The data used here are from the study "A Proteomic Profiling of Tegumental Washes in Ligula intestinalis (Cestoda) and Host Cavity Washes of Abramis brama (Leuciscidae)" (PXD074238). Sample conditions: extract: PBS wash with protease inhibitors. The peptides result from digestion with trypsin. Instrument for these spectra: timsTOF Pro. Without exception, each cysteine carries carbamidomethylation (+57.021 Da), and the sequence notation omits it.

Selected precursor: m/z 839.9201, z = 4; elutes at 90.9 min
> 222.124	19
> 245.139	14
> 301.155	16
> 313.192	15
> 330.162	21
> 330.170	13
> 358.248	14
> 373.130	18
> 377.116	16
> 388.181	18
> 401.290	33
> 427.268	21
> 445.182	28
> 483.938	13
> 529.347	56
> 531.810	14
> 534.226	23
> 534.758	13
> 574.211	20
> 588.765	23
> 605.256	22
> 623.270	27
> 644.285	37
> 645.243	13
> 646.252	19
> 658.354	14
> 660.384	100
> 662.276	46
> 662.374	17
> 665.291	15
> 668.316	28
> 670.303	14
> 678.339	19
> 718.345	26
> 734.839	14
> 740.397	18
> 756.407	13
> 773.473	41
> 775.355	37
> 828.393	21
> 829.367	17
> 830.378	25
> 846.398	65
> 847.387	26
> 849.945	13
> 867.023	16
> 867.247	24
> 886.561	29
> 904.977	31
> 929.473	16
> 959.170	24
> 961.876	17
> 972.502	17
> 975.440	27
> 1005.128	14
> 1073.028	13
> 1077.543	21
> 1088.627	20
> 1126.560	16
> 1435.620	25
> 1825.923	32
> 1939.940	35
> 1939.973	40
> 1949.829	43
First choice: QAFDEAIAELDTLNEESYKDSTLIMQLLR, probability 0.90
Modified residues: none | Formula: C146H234N36O52S | Matched intensity: 39% | Cleavages seen: 12 of 28 | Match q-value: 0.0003
Fragment annotation:
> 222.124	19 ?
> 245.139	14 ?
> 301.155	16 ?
> 313.192	15 ?
> 330.162	21 ?
> 330.170	13 ?
> 358.248	14 ?
> 373.130	18 ?
> 377.116	16 ?
> 388.181	18 ?
> 401.290	33 y3
> 427.268	21 ?
> 445.182	28 ?
> 483.938	13 ?
> 529.347	56 y4
> 531.810	14 ?
> 534.226	23 ?
> 534.758	13 ?
> 574.211	20 b5-NH3
> 588.765	23 ?
> 605.256	22 ?
> 623.270	27 ?
> 644.285	37 ?
> 645.243	13 b6-NH3
> 646.252	19 ?
> 658.354	14 ?
> 660.384	100 y5
> 662.276	46 b6
> 662.374	17 ?
> 665.291	15 ?
> 668.316	28 ?
> 670.303	14 ?
> 678.339	19 ?
> 718.345	26 ?
> 734.839	14 ?
> 740.397	18 ?
> 756.407	13 ?
> 773.473	41 y6
> 775.355	37 b7
> 828.393	21 b8-H2O
> 829.367	17 b8-NH3
> 830.378	25 ?
> 846.398	65 b8
> 847.387	26 ?
> 849.945	13 ?
> 867.023	16 ?
> 867.247	24 ?
> 886.561	29 y7
> 904.977	31 ?
> 929.473	16 ?
> 959.170	24 ?
> 961.876	17 ?
> 972.502	17 ?
> 975.440	27 b9
> 1005.128	14 ?
> 1073.028	13 ?
> 1077.543	21 y18++
> 1088.627	20 ?
> 1126.560	16 y19-NH3++
> 1435.620	25 ?
> 1825.923	32 y15
> 1939.940	35 ?
> 1939.973	40 y16
> 1949.829	43 ?